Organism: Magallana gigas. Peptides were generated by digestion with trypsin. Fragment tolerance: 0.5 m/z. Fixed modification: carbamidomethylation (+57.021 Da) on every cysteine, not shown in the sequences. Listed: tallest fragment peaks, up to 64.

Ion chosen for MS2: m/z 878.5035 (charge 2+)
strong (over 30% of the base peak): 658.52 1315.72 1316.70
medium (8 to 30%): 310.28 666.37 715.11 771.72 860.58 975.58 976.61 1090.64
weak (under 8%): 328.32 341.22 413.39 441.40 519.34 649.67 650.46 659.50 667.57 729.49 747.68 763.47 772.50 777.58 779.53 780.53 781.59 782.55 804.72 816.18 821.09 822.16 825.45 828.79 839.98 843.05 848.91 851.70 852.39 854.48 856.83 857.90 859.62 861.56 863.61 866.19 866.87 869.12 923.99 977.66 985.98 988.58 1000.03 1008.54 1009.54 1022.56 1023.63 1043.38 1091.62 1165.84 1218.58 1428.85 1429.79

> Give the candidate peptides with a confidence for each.
ITILPQDPVIFSGSLR
ID confidence: 0.95
Not ruled out: LTILPQDPVLFSGSLR - 0.05

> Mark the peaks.
519.34 [y5] | 779.53 [y7] | 975.58 [y9] | 1090.64 [y10] | 1315.72 [y12] | 658.52 [y12++] | 1428.85 [y13] | 715.11 [y13++] | 771.72 [y14++] | 328.32 [b3] | 441.40 [b4] | 781.59 [b7] | 977.66 [b9] | 310.28 [b3-H2O] | 763.47 [b7-H2O] | 413.39 [a4] | 666.37 [y6 or b6] | 860.58 [b8-H2O or y8-H2O] | 780.53 [y7 iso1] | 782.55 [b7 iso1] | 976.61 [y9 iso1] | 1091.62 [y10 iso1] | 1316.70 [y12 iso1] | 1429.79 [y13 iso1]

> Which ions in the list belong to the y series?
y5, y7, y9, y10, y12, y13 and y14.

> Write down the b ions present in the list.
b3, b4, b7 and b9.

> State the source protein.
ABC-type glutathione-S-conjugate transporter (A0A8W8KKZ6), residues 1399 to 1414 (shared; other genes: 5).